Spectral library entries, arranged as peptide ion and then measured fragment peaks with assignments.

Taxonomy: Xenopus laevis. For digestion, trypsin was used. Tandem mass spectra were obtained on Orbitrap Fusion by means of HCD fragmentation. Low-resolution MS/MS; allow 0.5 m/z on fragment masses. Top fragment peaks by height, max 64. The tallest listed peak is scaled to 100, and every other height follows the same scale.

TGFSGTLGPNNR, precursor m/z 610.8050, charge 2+
129.10, 19;
130.04, 12;
136.06, 17;
147.07, 10;
158.99, 10 b2;
175.02, 9 y1;
221.10, 18;
239.01, 10;
249.12, 7;
281.07, 10;
284.96, 15;
298.76, 13;
306.15, 6 b3;
341.15, 5;
354.99, 100;
356.04, 26;
377.21, 5;
394.83, 6;
405.12, 7;
414.94, 11 y8++;
418.91, 7;
449.40, 8;
460.18, 6;
489.12, 7;
500.27, 16 y4;
512.73, 11;
557.14, 38 y5;
558.14, 15 y5 M+1;
561.12, 9;
576.25, 11;
602.17, 11;
647.30, 9;
670.31, 22 y6;
677.40, 11;
712.30, 6;
722.24, 5;
750.81, 6;
771.21, 10 y7;
772.29, 7;
797.13, 6;
814.34, 16;
815.59, 7;
816.41, 5;
828.30, 21 y8;
829.27, 6 y8 M+1;
875.18, 6;
903.20, 4;
915.18, 25 y9 or b10-NH3;
916.37, 16;
946.35, 14;
951.32, 5;
973.43, 4;
1006.32, 2;
1024.52, 4;
1025.32, 3;
1029.96, 2;
1047.61, 2;
1062.39, 3 y10;
1119.44, 2 y11;
1121.48, 2;
1129.48, 2;
1148.46, 2;
1151.35, 2;
1152.40, 2
Estimated probability: 99%

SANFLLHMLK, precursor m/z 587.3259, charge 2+
129.18, 23;
130.08, 27 y1-NH3;
131.09, 100 a2;
147.08, 46 y1;
159.01, 57 b2;
186.16, 14;
233.20, 14;
234.13, 36;
260.24, 19 y2;
262.16, 19;
269.07, 21;
273.11, 44 b3;
364.23, 31;
375.17, 15;
382.19, 38;
383.23, 11;
391.15, 40 y3;
392.14, 31;
400.22, 12;
420.17, 20 b4;
451.37, 16 y7++;
471.22, 17;
488.09, 20;
495.27, 20;
508.42, 23 y8++;
528.24, 64 y4;
529.21, 19 y4 M+1;
552.21, 12;
608.44, 15;
609.35, 9;
625.37, 12;
641.29, 64 y5;
642.33, 37;
643.41, 9;
750.83, 8;
751.55, 8;
754.37, 71 y6;
755.40, 46;
756.42, 23;
783.35, 12 b7;
813.52, 4;
816.04, 3;
869.36, 8;
870.54, 9;
874.36, 4;
897.47, 4 b8-NH3;
901.51, 35 y7;
902.45, 31;
911.55, 8;
914.43, 14 b8;
998.58, 10 y8-NH3;
999.57, 10;
1015.58, 39 y8;
1016.53, 31 y8 M+1;
1028.52, 6;
1086.59, 6 y9;
1097.57, 9;
1098.61, 6;
1133.58, 1
Estimated probability: 99%

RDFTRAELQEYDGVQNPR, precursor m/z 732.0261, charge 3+
129.10, 55 a1;
130.07, 25;
136.01, 26 immonium Y;
147.10, 50;
183.13, 30;
199.09, 43;
201.13, 38;
216.08, 25;
219.07, 37;
227.22, 30;
247.18, 27;
261.04, 22 b4++;
300.11, 15;
315.17, 22;
338.43, 16;
344.44, 16;
350.05, 15;
357.14, 25;
416.49, 23 b10+++;
430.34, 21;
434.35, 29;
439.17, 45 b7++;
473.22, 22;
481.21, 23;
520.18, 34 b4;
544.66, 18;
553.79, 38;
559.34, 27 b9++ or y14+++;
568.04, 24;
576.21, 29;
602.43, 38;
618.00, 79;
619.14, 56;
624.41, 53;
670.30, 96 y6;
675.50, 36;
714.27, 83;
726.63, 100;
763.04, 87 b12++;
820.48, 26;
840.73, 22 b14++;
859.46, 53;
860.43, 32;
862.31, 24;
872.84, 22;
909.33, 24;
962.02, 72 y16++ or b16++;
962.92, 47;
973.34, 33;
996.58, 50;
997.54, 23;
1010.66, 31 b17++;
1019.81, 24 y17++;
1068.20, 23;
1069.07, 29;
1077.34, 19 y9;
1088.47, 23;
1134.01, 16;
1184.54, 14;
1205.39, 13 y10;
1234.47, 42;
1235.59, 15;
1237.79, 15;
1318.73, 18 y11
Estimated probability: 99%